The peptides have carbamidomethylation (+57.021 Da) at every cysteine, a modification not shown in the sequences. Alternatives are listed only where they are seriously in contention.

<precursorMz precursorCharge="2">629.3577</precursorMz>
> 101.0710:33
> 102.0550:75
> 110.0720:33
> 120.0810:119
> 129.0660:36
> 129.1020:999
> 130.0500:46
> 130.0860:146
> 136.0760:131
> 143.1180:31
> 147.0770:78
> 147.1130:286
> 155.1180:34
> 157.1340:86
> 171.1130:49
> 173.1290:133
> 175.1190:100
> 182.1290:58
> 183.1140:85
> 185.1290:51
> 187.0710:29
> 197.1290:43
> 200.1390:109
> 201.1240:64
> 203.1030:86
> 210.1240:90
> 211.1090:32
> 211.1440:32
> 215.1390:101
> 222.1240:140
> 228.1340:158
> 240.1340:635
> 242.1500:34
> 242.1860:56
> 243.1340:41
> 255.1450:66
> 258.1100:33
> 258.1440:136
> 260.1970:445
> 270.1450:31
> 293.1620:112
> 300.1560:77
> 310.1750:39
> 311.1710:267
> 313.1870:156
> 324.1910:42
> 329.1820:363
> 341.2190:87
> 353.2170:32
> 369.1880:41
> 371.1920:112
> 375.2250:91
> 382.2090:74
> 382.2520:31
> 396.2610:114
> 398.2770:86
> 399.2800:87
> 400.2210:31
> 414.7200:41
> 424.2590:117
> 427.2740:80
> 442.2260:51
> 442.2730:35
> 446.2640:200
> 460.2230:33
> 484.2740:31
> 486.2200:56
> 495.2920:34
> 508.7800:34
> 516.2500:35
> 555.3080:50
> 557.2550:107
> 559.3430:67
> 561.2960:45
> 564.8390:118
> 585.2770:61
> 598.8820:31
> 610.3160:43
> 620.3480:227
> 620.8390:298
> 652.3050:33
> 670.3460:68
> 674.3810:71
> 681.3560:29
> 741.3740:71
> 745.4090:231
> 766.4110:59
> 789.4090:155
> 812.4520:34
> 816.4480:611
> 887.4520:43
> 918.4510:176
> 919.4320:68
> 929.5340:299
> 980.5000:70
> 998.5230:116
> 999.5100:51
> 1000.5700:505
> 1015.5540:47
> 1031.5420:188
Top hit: EKAIADAIADIK
Conf.: 0.99
Calculated mass: 1256.6976 Da
Protein: H-NS histone family protein (BTH_II2207, Q2T354)
Precursor neutral mass: 1256.701 Da
Order not fixed by the main ion series: D6-A7
Matched peaks: 102.0550 is a1, 129.1020 is y1-H2O, 130.0860 is y1-NH3, 147.1130 is y1, 157.1340 is internal-AI-CO, 185.1290 is internal-AI, 187.0710 is internal-AD, 200.1390 is internal-KA, 240.1340 is b2-H2O, 242.1860 is y2-H2O, 258.1100 is internal-ADA, 258.1440 is b2, 260.1970 is y2, 300.1560 is internal-IAD, 311.1710 is b3-H2O, 329.1820 is b3, 371.1920 is internal-AIAD, 375.2250 is y3, 424.2590 is b4-H2O, 442.2730 is b4, 446.2640 is y4, 495.2920 is b5-H2O, 559.3430 is y5, 564.8390 is y11++, 610.3160 is b6-H2O, 620.3480 is parent-H2O++, 620.8390 is parent-NH3++, 681.3560 is b7-H2O, 745.4090 is y7, 812.4520 is b8, 816.4480 is y8, 929.5340 is y9, 980.5000 is b10-H2O, 998.5230 is b10, 1000.5700 is y10

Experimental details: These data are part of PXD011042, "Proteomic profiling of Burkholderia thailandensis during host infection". The study covers Homo sapiens and Burkholderia thailandensis. The sample: extract: total lysate (input); fraction: gel band 10. The digest was prepared with trypsin. Measured on Q Exactive.